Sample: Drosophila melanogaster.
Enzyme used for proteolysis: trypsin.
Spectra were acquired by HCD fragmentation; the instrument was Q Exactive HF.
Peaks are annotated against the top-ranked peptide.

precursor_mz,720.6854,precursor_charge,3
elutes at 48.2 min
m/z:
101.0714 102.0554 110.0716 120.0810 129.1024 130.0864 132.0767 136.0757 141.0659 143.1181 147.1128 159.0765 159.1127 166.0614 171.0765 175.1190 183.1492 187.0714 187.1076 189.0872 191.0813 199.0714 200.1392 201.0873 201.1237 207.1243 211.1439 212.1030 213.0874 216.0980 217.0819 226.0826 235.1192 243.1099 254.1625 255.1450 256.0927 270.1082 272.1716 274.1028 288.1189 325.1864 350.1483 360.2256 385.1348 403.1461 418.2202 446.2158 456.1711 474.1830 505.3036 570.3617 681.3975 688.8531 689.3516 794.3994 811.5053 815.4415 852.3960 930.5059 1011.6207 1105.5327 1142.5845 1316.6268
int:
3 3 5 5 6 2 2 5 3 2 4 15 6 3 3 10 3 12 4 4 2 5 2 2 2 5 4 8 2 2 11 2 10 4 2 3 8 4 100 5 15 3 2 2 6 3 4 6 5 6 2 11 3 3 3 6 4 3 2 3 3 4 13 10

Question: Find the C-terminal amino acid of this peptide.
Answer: The residue is arginine (R).

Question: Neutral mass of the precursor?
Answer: Evaluating 3 × (m/z − 1.00728) gives 2159.034 Da.

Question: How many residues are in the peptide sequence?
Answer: The peptide has 20 residues.

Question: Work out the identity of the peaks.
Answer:
* 175.1190 = y1
* 272.1716 = y2
* 930.5059 = y8
* 1142.5845 = y10
* 688.8531 = y12 2+
* 794.3994 = y14 2+
* 187.0714 = b2
* 274.1028 = b3
* 403.1461 = b4
* 474.1830 = b5
* 254.1625 = y2-H2O
* 255.1450 = y2-NH3
* 256.0927 = b3-H2O
* 385.1348 = b4-H2O
* 456.1711 = b5-H2O
* 159.0765 = a2
* 159.1127 = int(VS-CO)
* 187.1076 = int(VS)
* 189.0872 = int(SE-CO)
* 199.0714 = int(SE-H2O)
* 201.0873 = int(EA)
* 207.1243 = int(PH-CO)
* 212.1030 = int(PN)
* 213.0874 = int(PD)
* 217.0819 = int(SE)
* 235.1192 = int(PH)
* 270.1082 = int(ASE-H2O)
* 288.1189 = int(ASE)
* 350.1483 = int(HPD)
* 360.2256 = int(LFV)
* 446.2158 = int(PNPH)
* 102.0554 = imm(E)
* 110.0716 = imm(H)
* 120.0810 = imm(F)
* 689.3516 = y12 2+ isotope

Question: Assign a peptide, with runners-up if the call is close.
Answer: {"DASEAVPNPHPDLFVSPDPR": "99%"}

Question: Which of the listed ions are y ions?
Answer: y1, y2, y8, y10, y12 and y14.